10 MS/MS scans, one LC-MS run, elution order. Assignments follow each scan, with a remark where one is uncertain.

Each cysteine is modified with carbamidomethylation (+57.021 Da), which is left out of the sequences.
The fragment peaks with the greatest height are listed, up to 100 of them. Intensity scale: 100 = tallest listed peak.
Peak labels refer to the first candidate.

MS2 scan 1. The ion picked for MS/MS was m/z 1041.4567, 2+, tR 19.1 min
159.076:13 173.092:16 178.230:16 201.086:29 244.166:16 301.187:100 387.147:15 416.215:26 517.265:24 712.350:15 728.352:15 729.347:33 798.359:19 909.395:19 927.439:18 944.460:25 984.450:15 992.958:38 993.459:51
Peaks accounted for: y2 (244.166) | y3 (301.187) | y7 (728.352) | b2 (201.086) | b4 (387.147) | a2 (173.092)
Peptide call: AEADASGNLTKES(ph)PDTNGPK - fair, 70%; else AEADASGNLT(ph)KESPDTNGPK - speculative, 10%; else AEADAS(ph)GNLTKESPDTNGPK - speculative, 10%
The peaks do not settle the modification site.

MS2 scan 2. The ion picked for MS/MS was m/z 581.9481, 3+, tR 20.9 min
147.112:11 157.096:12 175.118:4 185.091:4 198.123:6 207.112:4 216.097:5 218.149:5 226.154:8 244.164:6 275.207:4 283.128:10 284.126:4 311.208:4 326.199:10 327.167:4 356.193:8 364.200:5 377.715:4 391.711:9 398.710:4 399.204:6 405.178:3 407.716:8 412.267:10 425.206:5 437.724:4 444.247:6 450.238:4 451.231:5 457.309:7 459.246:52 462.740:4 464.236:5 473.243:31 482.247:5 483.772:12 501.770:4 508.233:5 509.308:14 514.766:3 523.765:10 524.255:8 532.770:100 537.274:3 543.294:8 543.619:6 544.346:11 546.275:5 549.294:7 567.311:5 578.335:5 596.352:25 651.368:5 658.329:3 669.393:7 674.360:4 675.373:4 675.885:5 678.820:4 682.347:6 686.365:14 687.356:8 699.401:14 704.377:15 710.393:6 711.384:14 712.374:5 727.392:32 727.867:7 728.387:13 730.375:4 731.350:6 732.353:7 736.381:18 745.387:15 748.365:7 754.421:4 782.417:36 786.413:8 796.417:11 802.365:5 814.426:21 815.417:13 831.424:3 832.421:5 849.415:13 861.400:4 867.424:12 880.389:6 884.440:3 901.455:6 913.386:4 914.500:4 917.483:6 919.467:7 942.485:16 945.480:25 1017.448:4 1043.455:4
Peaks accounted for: y1 (147.112) | y2 (275.207) | y8 (1017.448) | b2 (157.096) | b4 (412.267) | b6 (596.352) | b7 (727.392) | b7(2+) (364.200) | b8 (814.426) | b8(2+) (407.716) | b9 (942.485) | y4-H3PO4 (457.309) | y5-H3PO4 (544.346) | y6-H3PO4 (704.377) | y7-NH3 (913.386) | y8-H3PO4 (919.467) | y13-H3PO4(2+) (745.387) | b4-NH3(2+) (198.123) | b8-H2O (796.417) | b8-H2O(2+) (398.710) | b8-NH3(2+) (399.204) | b9-H2O(2+) (462.740) | a7 (699.401) | prec-H3PO4(3+) (549.294)
Peptide call: GVVRPSMSQCSS(ph)LKK - fair, 80%; else GVVRPSMSQCS(ph)SLKK - speculative, 15%
The peaks do not settle the modification site.

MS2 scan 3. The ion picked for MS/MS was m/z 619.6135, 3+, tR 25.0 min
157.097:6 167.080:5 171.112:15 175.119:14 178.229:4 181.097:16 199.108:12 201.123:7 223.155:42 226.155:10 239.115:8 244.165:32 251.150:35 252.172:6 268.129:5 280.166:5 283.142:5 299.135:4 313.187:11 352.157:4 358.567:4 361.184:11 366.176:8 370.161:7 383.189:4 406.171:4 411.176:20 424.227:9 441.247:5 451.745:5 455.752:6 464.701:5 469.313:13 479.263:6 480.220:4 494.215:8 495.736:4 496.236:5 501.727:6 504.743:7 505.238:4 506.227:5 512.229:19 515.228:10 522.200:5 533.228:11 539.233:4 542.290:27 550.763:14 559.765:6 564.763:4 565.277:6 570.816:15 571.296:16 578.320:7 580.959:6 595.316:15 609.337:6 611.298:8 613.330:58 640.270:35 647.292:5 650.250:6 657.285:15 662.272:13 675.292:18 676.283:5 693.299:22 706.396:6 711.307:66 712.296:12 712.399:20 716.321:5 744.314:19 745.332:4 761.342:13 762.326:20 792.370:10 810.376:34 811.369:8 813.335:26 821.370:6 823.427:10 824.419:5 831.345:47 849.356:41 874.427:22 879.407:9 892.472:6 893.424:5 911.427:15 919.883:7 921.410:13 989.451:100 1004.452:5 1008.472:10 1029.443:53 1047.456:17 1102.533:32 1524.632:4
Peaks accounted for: y2 (244.165) | y4 (539.233) | y5 (640.270) | y6 (711.307) | y7 (810.376) | y8 (911.427) | y9 (1008.472) | y9(2+) (504.743) | y14(2+) (792.370) | b4 (411.176) | b5 (512.229) | b6 (675.292) | b7 (762.326) | b8 (849.356) | b10 (1047.456) | y2-H2O (226.155) | y3-H3PO4 (313.187) | y3-H3PO4(2+) (157.097) | y4-H3PO4 (441.247) | y4-NH3 (522.200) | y5-H3PO4 (542.290) | y6-H3PO4 (613.330) | y6-H2O (693.299) | y7-H3PO4 (712.399) | y8-H2O (893.424) | y9-H3PO4(2+) (455.752) | y9-H2O(2+) (495.736) | y9-NH3(2+) (496.236) | b5-H2O (494.215) | b6-H2O (657.285) | b7-H2O (744.314) | b8-H2O (831.345) | b9-H2O(2+) (464.701) | b10-H2O (1029.443) | b10-H2O(2+) (515.228) | b11-H2O(2+) (564.763) | internal-VA (171.112) | internal-PT-H2O (181.097) | internal-PT (199.108) | internal-TV (201.123) | internal-HT (239.115)
Peptide call: AAMHTYSSPTVATQS(ph)PK - firm, 99%
Probably mixed in: HIDLVEGDEGR/2 at m/z 620.30, with y1 (175.119) | b2 (251.150) | y3 (361.184) | b3 (366.176) | b4 (479.263) | y5 (533.228) | y6 (662.272) | y7 (761.342) | y8 (874.427) | y9 (989.451) | y10 (1102.533)

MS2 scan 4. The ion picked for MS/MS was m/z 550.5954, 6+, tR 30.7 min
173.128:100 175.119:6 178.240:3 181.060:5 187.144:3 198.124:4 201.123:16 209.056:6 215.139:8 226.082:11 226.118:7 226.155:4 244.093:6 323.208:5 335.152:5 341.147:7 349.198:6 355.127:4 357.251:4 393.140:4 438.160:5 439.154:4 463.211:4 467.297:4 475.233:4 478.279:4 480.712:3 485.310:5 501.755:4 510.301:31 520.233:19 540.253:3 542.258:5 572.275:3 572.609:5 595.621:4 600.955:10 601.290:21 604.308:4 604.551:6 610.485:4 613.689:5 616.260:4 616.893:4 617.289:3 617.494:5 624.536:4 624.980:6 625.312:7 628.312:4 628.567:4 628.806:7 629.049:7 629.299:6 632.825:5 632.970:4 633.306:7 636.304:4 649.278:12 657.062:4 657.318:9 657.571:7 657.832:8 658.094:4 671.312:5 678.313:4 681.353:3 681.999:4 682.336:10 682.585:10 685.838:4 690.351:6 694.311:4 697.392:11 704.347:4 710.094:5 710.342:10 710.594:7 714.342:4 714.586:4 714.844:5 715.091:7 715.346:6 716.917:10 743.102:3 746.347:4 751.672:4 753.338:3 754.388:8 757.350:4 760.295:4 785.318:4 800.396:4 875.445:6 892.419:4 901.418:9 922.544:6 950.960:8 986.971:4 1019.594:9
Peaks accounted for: y3 (357.251) | y4 (485.310) | y6 (697.392) | y6(2+) (349.198) | y8 (922.544) | y9 (1019.594) | y9(2+) (510.301) | y13(2+) (716.917) | y13(3+) (478.279) | y14(2+) (800.396) | y16(3+) (632.970) | y17(3+) (671.312) | y18(3+) (714.342) | y19(3+) (757.350) | b2 (201.123) | b8 (901.418) | y4-H2O (467.297) | a2 (173.128) | internal-KPP (323.208) | internal-PDQ (341.147) | y16(3+) 13C (633.306)
Peptide call: SLENETLNKEEDCHS(ph)PTSKPPKPDQPLK - fair, 75%; else SLENET(ph)LNKEEDCHSPTSKPPKPDQPLK - speculative, 10%
The peaks do not settle the modification site.

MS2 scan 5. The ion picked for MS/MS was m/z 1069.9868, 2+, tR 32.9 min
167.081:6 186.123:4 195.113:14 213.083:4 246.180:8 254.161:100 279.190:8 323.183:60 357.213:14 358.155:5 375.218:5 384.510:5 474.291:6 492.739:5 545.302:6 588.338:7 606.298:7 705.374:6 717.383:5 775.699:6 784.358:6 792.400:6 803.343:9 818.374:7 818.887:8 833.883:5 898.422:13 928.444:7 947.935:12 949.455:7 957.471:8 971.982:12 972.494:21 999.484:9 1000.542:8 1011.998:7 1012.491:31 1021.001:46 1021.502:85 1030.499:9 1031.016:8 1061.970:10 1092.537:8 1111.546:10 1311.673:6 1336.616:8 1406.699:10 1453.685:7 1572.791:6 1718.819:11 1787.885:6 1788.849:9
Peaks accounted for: y2 (246.180) | y3 (375.218) | y4 (474.291) | y5 (588.338) | y6 (717.383) | y8 (949.455) | y12 (1336.616) | y16 (1718.819) | b2 (254.161) | b7 (803.343) | y3-H2O (357.213) | b3-H3PO4 (323.183) | b6-H3PO4 (606.298) | b7-H3PO4 (705.374) | b8-H3PO4 (792.400) | b11-H3PO4 (1092.537) | b14-H3PO4 (1453.685) | b15-H3PO4(2+) (784.358) | b16-H3PO4(2+) (833.883) | b17-H3PO4(2+) (898.422) | b18-H3PO4(2+) (947.935) | prec-H3PO4(2+) (1021.001) | internal-KG (186.123) | prec-H3PO4(2+) 13C (1021.502)
Peptide call: RPS(ph)PGEVSKGDTMENVEVK - good, 90%

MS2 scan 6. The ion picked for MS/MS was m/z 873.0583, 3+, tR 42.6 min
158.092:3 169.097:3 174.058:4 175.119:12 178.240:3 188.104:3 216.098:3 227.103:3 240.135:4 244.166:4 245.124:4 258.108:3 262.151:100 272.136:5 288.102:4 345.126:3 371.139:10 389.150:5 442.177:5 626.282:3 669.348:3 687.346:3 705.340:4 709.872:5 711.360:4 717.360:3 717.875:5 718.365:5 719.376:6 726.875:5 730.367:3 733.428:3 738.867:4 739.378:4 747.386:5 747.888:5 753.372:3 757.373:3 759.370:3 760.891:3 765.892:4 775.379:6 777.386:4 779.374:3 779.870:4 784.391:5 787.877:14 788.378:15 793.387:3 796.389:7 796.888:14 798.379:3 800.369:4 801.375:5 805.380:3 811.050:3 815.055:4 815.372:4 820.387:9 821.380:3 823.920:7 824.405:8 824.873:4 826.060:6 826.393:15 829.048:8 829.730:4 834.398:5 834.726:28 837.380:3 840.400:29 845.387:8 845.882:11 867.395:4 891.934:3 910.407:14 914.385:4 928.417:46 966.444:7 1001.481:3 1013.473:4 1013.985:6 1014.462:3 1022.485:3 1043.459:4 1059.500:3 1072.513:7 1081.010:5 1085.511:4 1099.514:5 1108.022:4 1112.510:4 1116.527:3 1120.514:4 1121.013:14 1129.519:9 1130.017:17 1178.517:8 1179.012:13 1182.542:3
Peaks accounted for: y1 (175.119) | y2 (262.151) | y8 (928.417) | y9 (1043.459) | y13(2+) (777.386) | y21(3+) (815.372) | b1 (174.058) | b2 (288.102) | b3 (389.150) | b7 (800.369) | b13(2+) (787.877) | b14(2+) (845.387) | b19(2+) (1121.013) | b20(2+) (1178.517) | y1-NH3 (158.092) | y2-NH3 (245.124) | y8-H2O (910.407) | y20-H3PO4(2+) (1116.527) | b3-H2O (371.139) | b4-H2O (442.177) | b9-H3PO4 (966.444) | b13-H3PO4(2+) (738.867) | b14-H3PO4(2+) (796.389) | b20-H3PO4(2+) (1129.519) | prec-H3PO4(3+) (840.400) | prec-NH3(3+) (867.395) | internal-AP (169.097) | internal-NT-CO (188.104) | internal-NT (216.098) | internal-RD (272.136) | b13(2+) 13C (788.378) | b14-H3PO4(2+) 13C (796.888) | b14(2+) 13C (845.882) | b20-H3PO4(2+) 13C (1130.017) | b20(2+) 13C (1179.012)
Peptide call: (ac)-MNTAPSRPS(ph)PTRRDPYSFGDSR - good, 85%

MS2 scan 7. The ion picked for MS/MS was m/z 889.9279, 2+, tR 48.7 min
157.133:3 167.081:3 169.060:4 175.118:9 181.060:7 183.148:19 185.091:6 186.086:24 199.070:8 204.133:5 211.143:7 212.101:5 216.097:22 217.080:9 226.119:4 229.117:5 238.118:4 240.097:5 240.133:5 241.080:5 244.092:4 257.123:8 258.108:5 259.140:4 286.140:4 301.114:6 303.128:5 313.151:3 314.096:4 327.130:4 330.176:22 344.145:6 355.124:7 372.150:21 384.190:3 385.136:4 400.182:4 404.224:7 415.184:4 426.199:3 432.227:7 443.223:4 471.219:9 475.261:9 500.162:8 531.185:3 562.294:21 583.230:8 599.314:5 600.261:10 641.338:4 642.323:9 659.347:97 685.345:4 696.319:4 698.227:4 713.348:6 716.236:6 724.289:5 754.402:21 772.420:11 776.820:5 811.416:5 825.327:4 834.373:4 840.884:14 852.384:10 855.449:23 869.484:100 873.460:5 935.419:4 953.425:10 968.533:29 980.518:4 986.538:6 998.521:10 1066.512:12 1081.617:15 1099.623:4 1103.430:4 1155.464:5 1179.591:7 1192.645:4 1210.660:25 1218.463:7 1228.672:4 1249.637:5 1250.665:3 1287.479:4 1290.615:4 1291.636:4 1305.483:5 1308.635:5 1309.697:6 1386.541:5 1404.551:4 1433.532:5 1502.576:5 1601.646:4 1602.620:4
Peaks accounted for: y2 (204.133) | y4 (432.227) | y7 (852.384) | y8 (953.425) | y9 (1066.512) | y10 (1179.591) | y11 (1308.635) | b2 (186.086) | b3 (257.123) | b4 (372.150) | b5 (471.219) | b6 (600.261) | b7 (713.348) | y7-H3PO4 (754.402) | y7-H2O (834.373) | y8-H3PO4 (855.449) | y8-H2O (935.419) | y9-H3PO4 (968.533) | y10-H3PO4 (1081.617) | y11-H3PO4 (1210.660) | y11-H2O (1290.615) | b2-NH3 (169.060) | b3-NH3 (240.097) | b4-NH3 (355.124) | b6-NH3 (583.230) | b7-NH3 (696.319) | a5 (443.223) | a7 (685.345) | internal-ADV (286.140) | internal-NAD (301.114) | internal-DVE (344.145) | internal-NADV (400.182) | internal-ADVE (415.184)
Peptide call: ANADVEIITPRS(ph)PMGK - firm, 99%

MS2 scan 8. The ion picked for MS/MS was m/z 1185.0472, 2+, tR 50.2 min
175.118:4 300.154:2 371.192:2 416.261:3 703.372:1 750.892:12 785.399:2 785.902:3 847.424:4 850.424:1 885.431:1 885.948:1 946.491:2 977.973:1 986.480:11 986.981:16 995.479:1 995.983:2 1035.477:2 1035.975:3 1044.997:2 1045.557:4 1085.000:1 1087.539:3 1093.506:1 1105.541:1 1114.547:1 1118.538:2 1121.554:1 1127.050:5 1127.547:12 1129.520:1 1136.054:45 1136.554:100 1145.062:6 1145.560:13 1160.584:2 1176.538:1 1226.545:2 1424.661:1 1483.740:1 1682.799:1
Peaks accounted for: y1 (175.118) | y3 (416.261) | y6 (703.372) | y8 (847.424) | y9 (946.491) | y10 (1045.557) | y11 (1160.584) | y14(2+) (750.892) | y19(2+) (1035.477) | b3 (300.154) | b4 (371.192) | y14-NH3 (1483.740) | y15-H3PO4(2+) (785.399) | y17-H3PO4(2+) (885.431) | y19-H3PO4(2+) (986.480) | b12-H3PO4 (1226.545) | prec-H3PO4(2+) (1136.054) | prec-NH3(2+) (1176.538) | y15-H3PO4(2+) 13C (785.902) | y19-H3PO4(2+) 13C (986.981) | y19(2+) 13C (1035.975) | prec-H3PO4(2+) 13C (1136.554)
Peptide call: LADAMAES(ph)PSRDVVGSGTELQR - firm, 99%

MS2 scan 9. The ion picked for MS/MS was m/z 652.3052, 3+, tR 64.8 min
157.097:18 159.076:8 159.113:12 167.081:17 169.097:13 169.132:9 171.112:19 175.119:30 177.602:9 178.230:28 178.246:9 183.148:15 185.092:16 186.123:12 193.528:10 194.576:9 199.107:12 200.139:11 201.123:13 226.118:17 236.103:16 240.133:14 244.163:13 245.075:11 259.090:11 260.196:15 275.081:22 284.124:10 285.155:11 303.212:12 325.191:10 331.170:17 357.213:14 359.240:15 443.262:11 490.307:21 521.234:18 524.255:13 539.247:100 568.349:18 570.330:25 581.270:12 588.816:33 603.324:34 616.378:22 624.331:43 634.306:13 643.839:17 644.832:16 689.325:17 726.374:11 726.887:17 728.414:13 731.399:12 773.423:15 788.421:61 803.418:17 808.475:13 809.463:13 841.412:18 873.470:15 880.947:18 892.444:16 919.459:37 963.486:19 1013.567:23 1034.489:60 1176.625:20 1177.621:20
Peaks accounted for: y2 (260.196) | y4 (570.330) | y8 (1013.567) | y9 (1176.625) | y9(2+) (588.816) | y11(2+) (726.374) | b2 (275.081) | y10-H2O(2+) (643.839) | y9 13C (1177.621)
Peptide call: NCNDFQYESKVFYLK - good, 90%
Probably mixed in: GVIDMGNSLIER/2 at m/z 652.34, with b2 (157.097) | y1 (175.119) | y6 (731.399) | y7 (788.421) | y8 (919.459) | y9 (1034.489)

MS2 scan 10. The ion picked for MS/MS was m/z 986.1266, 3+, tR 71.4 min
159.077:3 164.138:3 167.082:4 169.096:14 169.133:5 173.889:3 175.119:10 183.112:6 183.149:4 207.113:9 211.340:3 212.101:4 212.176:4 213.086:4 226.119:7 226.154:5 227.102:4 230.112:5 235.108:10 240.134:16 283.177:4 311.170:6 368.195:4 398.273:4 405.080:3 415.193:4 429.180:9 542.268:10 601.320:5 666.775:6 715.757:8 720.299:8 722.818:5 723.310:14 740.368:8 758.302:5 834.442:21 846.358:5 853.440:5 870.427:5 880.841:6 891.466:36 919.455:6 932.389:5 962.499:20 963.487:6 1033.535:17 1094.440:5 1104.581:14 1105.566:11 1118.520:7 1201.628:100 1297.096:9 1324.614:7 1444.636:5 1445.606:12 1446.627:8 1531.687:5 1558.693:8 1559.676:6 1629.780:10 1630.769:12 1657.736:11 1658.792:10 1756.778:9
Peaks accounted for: y1 (175.119) | y7 (834.442) | y8 (891.466) | y9 (962.499) | y10 (1033.535) | y11 (1104.581) | y12 (1201.628) | y12(2+) (601.320) | b2 (235.108) | b12(2+) (715.757) | b12-H3PO4(2+) (666.775) | b13-H3PO4 (1445.606) | b13-H3PO4(2+) (723.310) | b14-H3PO4 (1558.693) | a2 (207.113) | internal-PA (169.096) | internal-AGP (226.119) | internal-EP (227.102) | internal-PAA (240.134) | internal-PAAA (311.170) | internal-PAAAG (368.195)
Peptide call: YAAS(ph)DSEPERDELLVPAAAGPYATVQR - tentative, 55%; else YAASDS(ph)EPERDELLVPAAAGPYATVQR - speculative, 30%
The peaks do not settle the modification site.

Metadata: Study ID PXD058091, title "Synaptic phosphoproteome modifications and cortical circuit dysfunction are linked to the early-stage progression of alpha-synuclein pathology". Sampled organism(s): Mus musculus. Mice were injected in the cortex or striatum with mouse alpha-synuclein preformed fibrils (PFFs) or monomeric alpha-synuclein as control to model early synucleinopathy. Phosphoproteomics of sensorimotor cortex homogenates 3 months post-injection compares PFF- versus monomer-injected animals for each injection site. Sample conditions: strain: C57; material: sensorimotor cortex homogenate; treatment: alpha-synuclein preformed fibrils; time: 3 months post-injection; extract: phosphopeptide enrichment (PolyMAC). For digestion, trypsin was used. Fragmentation by HCD; spectra measured on Orbitrap Fusion Lumos.